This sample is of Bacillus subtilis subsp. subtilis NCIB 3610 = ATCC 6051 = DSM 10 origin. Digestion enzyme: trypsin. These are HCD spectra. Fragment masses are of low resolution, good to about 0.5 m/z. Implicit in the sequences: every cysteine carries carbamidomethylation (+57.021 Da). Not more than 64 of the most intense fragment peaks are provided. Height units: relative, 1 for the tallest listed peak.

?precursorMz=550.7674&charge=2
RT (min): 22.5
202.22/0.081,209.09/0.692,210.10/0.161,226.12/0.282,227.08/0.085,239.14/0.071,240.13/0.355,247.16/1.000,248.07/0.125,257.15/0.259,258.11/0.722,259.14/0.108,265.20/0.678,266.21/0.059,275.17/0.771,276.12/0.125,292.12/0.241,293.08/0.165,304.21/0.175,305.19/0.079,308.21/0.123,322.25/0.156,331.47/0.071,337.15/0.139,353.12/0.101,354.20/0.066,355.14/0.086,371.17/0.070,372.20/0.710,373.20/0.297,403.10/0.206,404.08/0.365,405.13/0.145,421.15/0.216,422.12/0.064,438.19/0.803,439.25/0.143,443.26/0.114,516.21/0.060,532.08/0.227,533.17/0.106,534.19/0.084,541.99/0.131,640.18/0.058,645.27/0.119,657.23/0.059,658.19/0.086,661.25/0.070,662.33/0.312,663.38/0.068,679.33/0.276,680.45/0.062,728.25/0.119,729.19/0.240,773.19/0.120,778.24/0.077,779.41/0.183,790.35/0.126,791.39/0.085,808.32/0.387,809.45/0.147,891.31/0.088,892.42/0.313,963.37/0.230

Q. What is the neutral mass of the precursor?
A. Neutral mass = 2 × (m/z − 1.00728) = 1099.520 Da.

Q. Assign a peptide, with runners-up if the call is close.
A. EYEQIYQK
How sure: very high, 99%

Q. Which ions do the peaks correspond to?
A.
y(2)-H2O	257.15
y(2)-NH3	258.11
a(2)	265.20
y(2)	275.17
b(2)	293.08
b(3)-H2O	404.08
y(3)-NH3	421.15
b(3)	422.12
y(3)	438.19
y(3) isotope	439.25
b(4)-H2O	532.08
precursor-H2O^2	541.99
b(5)-H2O	645.27
y(5)-H2O	661.25
y(5)-NH3	662.33
y(5)	679.33
y(5) isotope	680.45
y(6)-H2O	790.35
y(6)	808.32
y(6) isotope	809.45

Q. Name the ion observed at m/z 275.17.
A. Assignment for m/z 275.17: y(2), i.e. the last 2 residues (QK), charge 1+.

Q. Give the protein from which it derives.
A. Oligopeptide-binding protein AppA (appA, P42061), residues 492 to 499.